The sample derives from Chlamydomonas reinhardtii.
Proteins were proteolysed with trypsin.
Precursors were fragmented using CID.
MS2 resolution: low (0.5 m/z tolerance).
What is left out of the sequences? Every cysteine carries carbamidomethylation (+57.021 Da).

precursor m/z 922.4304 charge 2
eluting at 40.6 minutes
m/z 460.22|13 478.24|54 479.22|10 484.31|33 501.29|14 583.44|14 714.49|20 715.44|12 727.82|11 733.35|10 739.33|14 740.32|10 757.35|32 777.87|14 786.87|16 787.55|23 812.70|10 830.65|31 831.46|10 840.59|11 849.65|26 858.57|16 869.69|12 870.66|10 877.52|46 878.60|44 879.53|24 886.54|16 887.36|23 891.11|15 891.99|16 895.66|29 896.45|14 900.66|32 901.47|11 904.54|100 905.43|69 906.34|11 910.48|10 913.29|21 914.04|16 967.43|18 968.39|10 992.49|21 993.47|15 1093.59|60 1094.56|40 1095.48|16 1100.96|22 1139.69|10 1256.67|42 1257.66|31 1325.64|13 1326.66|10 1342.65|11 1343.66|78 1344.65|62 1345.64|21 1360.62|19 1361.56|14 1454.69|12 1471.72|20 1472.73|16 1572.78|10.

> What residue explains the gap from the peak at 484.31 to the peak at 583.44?
The distance between the peaks is 99.13, which fits the residue mass of valine (V), 99.07.

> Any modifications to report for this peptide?
None to report.

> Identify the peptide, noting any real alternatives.
SPSTQSYTDYMVSLHK
Certainty: secure

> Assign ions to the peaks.
y11+ 1343.66
y11+ M+1 1344.65
y9+ 1093.59
y7+ 877.52
y10+ 1256.67
y9+ M+1 1094.56
y4+ 484.31
y14++ 830.65
y10+ M+1 1257.66
y8+ 992.49
y12+ 1471.72
y6+ 714.49
b12+ 1360.62
b9+ 967.43
y12+ M+1 1472.73
y13++ 786.87
y8+ M+1 993.47
y5+ 583.44
b5+ 501.29
b12+ M+1 1361.56
y11-H2O+ 1325.64
y12-NH3+ 1454.69
b12-H2O+ 1342.65
b9+ M+1 968.39
y13+ 1572.78
b7-H2O+ 733.35

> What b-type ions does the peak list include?
b5, b9 and b12.

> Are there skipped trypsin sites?
No, none.

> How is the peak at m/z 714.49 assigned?
The peak at m/z 714.49 is the ion y6+, which here means the last 6 residues (MVSLHK), charge 1+.